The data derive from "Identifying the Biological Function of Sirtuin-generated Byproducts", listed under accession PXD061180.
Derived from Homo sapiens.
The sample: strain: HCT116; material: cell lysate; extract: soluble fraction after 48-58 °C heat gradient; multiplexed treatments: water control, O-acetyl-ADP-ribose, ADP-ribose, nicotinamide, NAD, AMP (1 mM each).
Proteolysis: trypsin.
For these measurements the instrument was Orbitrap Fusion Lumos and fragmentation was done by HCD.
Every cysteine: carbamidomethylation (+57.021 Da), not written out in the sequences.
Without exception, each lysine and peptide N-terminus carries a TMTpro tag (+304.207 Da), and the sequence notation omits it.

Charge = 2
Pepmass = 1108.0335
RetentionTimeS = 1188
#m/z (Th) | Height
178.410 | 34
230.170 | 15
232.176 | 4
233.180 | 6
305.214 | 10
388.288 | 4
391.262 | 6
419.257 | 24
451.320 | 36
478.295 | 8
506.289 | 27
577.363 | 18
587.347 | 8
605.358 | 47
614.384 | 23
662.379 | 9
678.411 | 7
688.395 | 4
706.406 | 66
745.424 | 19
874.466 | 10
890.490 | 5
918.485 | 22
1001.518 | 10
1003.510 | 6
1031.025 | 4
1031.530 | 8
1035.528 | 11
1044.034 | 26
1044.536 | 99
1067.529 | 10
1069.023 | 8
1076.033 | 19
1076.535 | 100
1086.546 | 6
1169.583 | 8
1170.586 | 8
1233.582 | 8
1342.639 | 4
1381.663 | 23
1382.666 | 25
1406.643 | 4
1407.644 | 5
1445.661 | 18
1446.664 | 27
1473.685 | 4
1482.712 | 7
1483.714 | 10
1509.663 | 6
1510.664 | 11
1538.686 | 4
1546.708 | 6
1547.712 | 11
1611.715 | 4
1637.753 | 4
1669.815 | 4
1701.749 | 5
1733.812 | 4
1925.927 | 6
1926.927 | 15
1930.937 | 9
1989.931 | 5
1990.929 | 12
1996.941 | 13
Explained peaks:
305.214	cleaved tag
391.262	a1
419.257	b1
451.320	y1
478.295	a2
506.289	b2
577.363	a3
587.347	b3-H2O
605.358	b3
614.384	y2
678.411	a4
688.395	b4-H2O
706.406	b4
745.424	y3
874.466	y4
890.490	a6
918.485	b6
1001.518	b7-CH4SO
1003.510	y5
1076.033	p-CH4SO 2+
1086.546	y6-CH4SO
1233.582	y7-CH4SO
1406.643	b10-CH4SO
1407.644	b10-CH4SO iso1
1445.661	y9-CH4SO
1446.664	y9-CH4SO iso1
1509.663	y9
1546.708	y10-CH4SO
1547.712	y10-CH4SO iso1
Possible identities:
1) NSVTPDM[Oxidation]M[Oxidation]EEMYK, probability 99%
Modified residues: oxidation on M7 and oxidation on M8
Monoisotopic mass: 2214.0504 Da
Intensity explained: 47%
Cleavages seen: 10 of 12
Protein match: Large ribosomal subunit protein uL18 (RPL5, P46777)
Protein's organism: Homo sapiens
Measured neutral mass: 2214.052 Da
Order taken from the database: P5-D6